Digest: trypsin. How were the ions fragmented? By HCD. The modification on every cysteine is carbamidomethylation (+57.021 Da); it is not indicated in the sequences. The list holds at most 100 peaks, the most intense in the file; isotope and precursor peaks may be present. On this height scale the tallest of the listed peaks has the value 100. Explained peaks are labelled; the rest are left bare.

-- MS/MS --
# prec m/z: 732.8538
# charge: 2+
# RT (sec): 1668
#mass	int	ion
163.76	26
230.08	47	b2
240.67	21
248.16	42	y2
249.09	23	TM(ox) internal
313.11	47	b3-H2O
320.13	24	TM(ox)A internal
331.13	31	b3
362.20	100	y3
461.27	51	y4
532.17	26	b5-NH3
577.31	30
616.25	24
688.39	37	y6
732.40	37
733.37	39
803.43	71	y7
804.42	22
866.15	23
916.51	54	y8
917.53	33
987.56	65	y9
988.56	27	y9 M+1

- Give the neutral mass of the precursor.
  It is 1463.693 Da, since (m/z − 1.00728) × 2 gives that value.

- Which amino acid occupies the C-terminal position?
  K, that is, lysine.

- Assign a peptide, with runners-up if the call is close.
  #1 DNTM(ox)AIDNIVNTK (confidence 99%)

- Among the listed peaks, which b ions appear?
  b2 and b3.